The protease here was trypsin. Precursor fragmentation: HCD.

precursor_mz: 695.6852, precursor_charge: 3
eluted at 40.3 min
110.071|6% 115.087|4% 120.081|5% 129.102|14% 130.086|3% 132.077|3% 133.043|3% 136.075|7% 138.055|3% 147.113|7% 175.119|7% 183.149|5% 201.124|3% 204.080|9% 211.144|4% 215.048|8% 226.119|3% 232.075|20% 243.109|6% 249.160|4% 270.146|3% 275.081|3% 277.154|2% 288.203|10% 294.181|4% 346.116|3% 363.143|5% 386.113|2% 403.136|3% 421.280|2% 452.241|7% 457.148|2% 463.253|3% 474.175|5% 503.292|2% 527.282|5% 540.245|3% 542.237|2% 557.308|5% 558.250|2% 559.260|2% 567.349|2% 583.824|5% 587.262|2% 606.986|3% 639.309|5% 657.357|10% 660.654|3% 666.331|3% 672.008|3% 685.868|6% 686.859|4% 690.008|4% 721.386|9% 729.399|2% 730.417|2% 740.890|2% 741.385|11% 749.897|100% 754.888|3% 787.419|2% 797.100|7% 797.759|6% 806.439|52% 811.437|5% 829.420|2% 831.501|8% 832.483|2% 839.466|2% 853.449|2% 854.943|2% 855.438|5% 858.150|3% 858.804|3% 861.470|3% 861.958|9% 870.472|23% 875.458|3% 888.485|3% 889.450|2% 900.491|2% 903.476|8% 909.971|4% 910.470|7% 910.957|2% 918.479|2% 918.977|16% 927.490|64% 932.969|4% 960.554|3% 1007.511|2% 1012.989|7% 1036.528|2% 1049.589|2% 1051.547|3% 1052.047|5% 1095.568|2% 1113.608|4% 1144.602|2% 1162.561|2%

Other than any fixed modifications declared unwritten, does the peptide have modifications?
Yes. To be listed: carbamidomethylation on C2.

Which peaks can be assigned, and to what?
175.12 is y1 +R; 288.20 is y2 +L; 503.29 is y4 +TN; 463.25 is y7 2+ +HRE; 527.28 is y8 2+ +Q; 583.82 is y9 2+ +L; 657.36 is y10 2+ +F; 721.39 is y11 2+ +Q; 749.90 is y12 2+ +G; 806.44 is y13 2+ +L; 870.47 is y14 2+ +Q; 927.49 is y15 2+ +N; 1007.51 is y16 2+ +C[+57.0215]; 672.01 is y16 3+; 232.08 is b2 +AC[+57.0215]; 346.12 is b3 +N; 474.18 is b4 +Q; 587.26 is b5 +L; 1036.53 is y8-NH3; 740.89 is y12-H2O 2+; 741.39 is y12-NH3 2+; 861.47 is y14-H2O 2+; 861.96 is y14-NH3 2+; 918.48 is y15-H2O 2+; 918.98 is y15-NH3 2+; 457.15 is b4-NH3; 204.08 is a2; 690.01 is prec-NH3 3+; 243.11 is int(NQ); 275.08 is int(C[+57.0215]N); 403.14 is int(C[+57.0215]NQ); 110.07 is immonium H; 120.08 is immonium F; 133.04 is immonium C(cam)

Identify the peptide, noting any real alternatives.
AC[+57.0215]NQLGQFLQHRETNLR 0.99